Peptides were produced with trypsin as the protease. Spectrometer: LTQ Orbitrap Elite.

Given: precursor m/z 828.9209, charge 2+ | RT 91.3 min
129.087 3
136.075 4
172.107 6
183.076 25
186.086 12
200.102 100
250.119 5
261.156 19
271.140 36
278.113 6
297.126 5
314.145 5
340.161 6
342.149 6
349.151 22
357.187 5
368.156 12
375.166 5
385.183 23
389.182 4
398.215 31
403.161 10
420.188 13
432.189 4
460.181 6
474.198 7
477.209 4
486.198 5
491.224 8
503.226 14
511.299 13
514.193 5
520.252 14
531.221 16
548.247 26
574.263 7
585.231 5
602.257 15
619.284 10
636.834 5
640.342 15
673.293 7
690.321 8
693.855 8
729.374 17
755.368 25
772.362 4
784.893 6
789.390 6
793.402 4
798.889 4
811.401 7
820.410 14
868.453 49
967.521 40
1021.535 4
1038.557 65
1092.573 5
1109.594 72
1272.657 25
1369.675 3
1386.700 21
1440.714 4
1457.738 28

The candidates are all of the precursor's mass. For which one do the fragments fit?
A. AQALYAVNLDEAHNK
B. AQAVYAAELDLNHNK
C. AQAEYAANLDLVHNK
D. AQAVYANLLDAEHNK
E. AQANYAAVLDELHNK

E
How many b and y ions match? 9 for A, 9 for B, 9 for C, 9 for D and 23 for E.

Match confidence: high
Ions assigned: {"Y immonium": 136.075, "a(2)": 172.107, "b(2)-NH3": 183.076, "internal-AN": 186.086, "b(2)": 200.102, "internal-NY-CO": 250.119, "y(2)": 261.156, "b(3)": 271.140, "internal-NY": 278.113, "internal-QAN": 314.145, "internal-ANY": 349.151, "a(4)": 357.187, "b(4)-NH3": 368.156, "b(4)": 385.183, "y(3)": 398.215, "internal-ANYA": 420.188, "internal-QANY": 477.209, "y(4)": 511.299, "a(5)": 520.252, "b(5)-NH3": 531.221, "b(5)": 548.247, "b(6)-NH3": 602.257, "b(6)": 619.284, "y(11)^2": 636.834, "y(5)": 640.342, "b(7)-NH3": 673.293, "b(7)": 690.321, "y(12)^2": 693.855, "y(13)^2": 729.374, "y(6)": 755.368, "b(8)-NH3": 772.362, "y(14)-NH3^2": 784.893, "b(8)": 789.390, "y(14)^2": 793.402, "prec-NH3^2": 820.410, "y(7)": 868.453, "y(8)": 967.521, "y(9)-NH3": 1021.535, "y(9)": 1038.557, "y(10)-NH3": 1092.573, "y(10)": 1109.594, "y(11)": 1272.657, "y(12)-NH3": 1369.675, "y(12)": 1386.700, "y(13)-NH3": 1440.714, "y(13)": 1457.738}